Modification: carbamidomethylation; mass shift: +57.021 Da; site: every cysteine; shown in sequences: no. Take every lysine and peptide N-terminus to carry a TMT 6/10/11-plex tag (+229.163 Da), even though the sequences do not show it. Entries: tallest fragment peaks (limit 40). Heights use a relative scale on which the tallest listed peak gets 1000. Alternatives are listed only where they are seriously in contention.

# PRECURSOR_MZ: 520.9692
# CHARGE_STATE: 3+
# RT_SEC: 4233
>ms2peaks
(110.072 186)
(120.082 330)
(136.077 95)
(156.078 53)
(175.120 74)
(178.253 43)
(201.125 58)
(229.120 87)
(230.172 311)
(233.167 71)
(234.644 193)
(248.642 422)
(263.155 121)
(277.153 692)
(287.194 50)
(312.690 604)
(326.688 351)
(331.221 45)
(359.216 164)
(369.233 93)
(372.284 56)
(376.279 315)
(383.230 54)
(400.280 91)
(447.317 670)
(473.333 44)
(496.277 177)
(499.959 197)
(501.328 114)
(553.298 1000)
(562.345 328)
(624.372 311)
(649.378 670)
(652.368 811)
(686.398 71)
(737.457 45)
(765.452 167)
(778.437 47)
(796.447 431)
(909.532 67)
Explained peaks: y1 +K = 376.279; y2 +A = 447.317; y3 +D = 562.345; y4 +S = 649.378; y5 +F = 796.447; y6 +I = 909.532; b1 +E = 359.216; b2 +H = 496.277; b2 2+ = 248.642; b3 +G = 553.298; b3 2+ = 277.153; b4 +V = 652.368; b4 2+ = 326.688; b5 +I = 765.452; b5 2+ = 383.230; y5-H2O = 778.437; a1 = 331.221; a4 = 624.372; a5 = 737.457; H immonium = 110.072; F immonium = 120.082; tag ion = 230.172
Potential peptides:
1. EHGVIFSDAK | 99%
Modified residues: only the fixed ones; Molecular formula: C65[13C]8H115N15[15N]2O20; Calculated monoisotopic mass: 1559.8713 Da; Mass error: +9.2 ppm; Share of listed intensity explained: 78%; Backbone bonds with an ion: 9 of 9; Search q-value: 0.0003; Source protein: PF04016 domain protein (Dhaf_4260, B8FUJ5); Location: 94-103; Organism: Desulfitobacterium hafniense; Measured neutral mass: 1559.886 Da

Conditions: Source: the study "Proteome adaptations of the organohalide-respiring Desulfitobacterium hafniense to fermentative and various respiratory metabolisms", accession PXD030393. Sample species: Desulfitobacterium hafniense DCB-2. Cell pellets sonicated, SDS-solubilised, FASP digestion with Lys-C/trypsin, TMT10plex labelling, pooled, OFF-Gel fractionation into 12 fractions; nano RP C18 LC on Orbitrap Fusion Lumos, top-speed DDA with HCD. Experimental condition: strain: DCB-2; material: cells; extract: OFF-Gel peptide fraction; fraction: 05. For digestion, trypsin was used. The peptide ions were fragmented by HCD; the mass spectrometer was Orbitrap Fusion Lumos.